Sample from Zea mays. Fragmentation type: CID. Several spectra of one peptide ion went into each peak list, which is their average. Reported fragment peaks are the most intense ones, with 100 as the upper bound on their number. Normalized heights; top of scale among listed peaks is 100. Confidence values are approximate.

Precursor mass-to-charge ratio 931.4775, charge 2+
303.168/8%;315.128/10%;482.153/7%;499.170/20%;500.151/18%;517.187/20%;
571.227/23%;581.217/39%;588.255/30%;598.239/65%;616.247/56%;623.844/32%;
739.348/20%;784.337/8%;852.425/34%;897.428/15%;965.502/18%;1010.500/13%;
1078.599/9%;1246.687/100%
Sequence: ANEDSVPALILC[Carbamidomethyl]YIQR (very high)
Calculated monoisotopic mass: 1860.9404 Da
Assigned peaks:
ion	m/z
y2	303.168
y5	739.348
y6	852.425
y7	965.502
y8	1078.599
y10	1246.687
y10 2+	623.844
b3	315.128
b5	517.187
b6	616.247
b8	784.337
b9	897.428
b10	1010.500
b5-H2O	499.170
b5-NH3	500.151
b6-H2O	598.239
a6	588.255